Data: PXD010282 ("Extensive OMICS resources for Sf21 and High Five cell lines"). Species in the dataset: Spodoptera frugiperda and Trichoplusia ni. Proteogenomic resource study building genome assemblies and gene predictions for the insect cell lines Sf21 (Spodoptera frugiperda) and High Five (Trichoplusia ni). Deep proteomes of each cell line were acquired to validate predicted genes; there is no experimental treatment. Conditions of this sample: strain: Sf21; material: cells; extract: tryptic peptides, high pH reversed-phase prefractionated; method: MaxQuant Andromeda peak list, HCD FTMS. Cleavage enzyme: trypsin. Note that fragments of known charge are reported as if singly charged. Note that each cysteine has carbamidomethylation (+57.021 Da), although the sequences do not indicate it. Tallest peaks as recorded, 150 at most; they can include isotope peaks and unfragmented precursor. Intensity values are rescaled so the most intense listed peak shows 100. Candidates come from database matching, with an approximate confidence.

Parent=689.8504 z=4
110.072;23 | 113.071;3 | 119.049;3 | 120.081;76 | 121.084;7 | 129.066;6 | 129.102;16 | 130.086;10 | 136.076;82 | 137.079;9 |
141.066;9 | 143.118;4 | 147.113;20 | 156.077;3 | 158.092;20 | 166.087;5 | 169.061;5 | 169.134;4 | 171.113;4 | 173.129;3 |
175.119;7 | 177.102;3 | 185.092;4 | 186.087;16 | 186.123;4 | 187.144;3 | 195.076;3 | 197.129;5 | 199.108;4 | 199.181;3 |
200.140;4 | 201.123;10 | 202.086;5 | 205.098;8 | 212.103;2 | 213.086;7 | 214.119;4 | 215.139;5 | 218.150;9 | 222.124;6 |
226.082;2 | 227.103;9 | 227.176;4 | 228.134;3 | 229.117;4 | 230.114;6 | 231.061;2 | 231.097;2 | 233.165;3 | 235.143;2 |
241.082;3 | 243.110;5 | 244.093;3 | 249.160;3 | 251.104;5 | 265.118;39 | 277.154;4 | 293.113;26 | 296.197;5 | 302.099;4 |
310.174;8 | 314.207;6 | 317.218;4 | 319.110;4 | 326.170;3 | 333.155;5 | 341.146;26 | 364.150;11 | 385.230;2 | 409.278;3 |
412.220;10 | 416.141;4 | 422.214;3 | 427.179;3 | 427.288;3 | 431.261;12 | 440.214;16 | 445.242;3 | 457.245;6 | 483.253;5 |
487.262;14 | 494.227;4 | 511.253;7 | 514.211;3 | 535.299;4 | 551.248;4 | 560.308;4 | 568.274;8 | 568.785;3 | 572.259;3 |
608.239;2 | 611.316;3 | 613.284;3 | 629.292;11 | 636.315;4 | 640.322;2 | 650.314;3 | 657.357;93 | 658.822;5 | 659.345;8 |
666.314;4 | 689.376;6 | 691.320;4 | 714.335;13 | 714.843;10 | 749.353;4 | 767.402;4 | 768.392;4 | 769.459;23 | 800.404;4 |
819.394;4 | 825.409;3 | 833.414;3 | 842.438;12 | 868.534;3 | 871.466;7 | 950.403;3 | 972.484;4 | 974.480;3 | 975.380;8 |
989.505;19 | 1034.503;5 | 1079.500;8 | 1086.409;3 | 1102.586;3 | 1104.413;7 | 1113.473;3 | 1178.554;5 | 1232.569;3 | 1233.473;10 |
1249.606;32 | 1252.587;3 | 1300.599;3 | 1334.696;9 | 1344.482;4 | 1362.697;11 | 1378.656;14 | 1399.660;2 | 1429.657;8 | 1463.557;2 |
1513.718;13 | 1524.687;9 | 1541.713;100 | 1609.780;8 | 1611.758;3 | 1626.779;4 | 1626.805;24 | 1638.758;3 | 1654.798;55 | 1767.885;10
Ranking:
  YEAVNHLFTSHQNIIFGQPENVAK (prob. 99%)
Elemental formula: C125H186N34O37
Theoretical neutral mass: 2755.3718 Da
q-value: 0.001
Measured neutral mass: 2755.372 Da
Stretches of unproven order: Y1-E2, V4-F8, T9-H11, Q12-N13, G17-Q18
Peaks accounted for:
110.072,imm(H)
120.081,imm(F)
121.084,imm(F) M+1
129.102,y(1)-H2O
130.086,y(1)-NH3
136.076,imm(Y)
137.079,imm(Y) M+1
143.118,internal-AV-CO
147.113,y(1)
158.092,internal-GQ-CO
171.113,internal-AV
177.102,internal-FG-CO
186.087,internal-GQ
186.123,internal-VN-CO
199.108,internal-PE-CO
199.181,internal-II-CO
200.140,y(2)-H2O
201.123,y(2)-NH3
205.098,internal-FG
214.119,internal-VN
218.150,y(2)
226.082,internal-EN-H2O
227.103,internal-PE
227.176,internal-II
228.134,internal-NI
243.110,internal-QN
244.093,internal-EN
265.118,a(2)
293.113,b(2)
317.218,y(3)
333.155,internal-FGQ
341.146,internal-PEN
364.150,b(3)
422.214,internal-AVNH
431.261,y(4)
440.214,internal-PENV
511.253,internal-PENVA
560.308,y(5)
650.314,b(11)++
657.357,y(6)
767.402,y(7)-H2O
768.392,y(7)-NH3
819.394,b(14)-NH3++
825.409,y(8)-NH3
842.438,y(8)
972.484,y(9)-NH3
974.480,b(8)
989.505,y(9)
1102.586,y(10)
1513.718,a(13)
1524.687,b(13)-NH3
1541.713,b(13)
1626.805,a(14)
1654.798,b(14)
1767.885,b(15)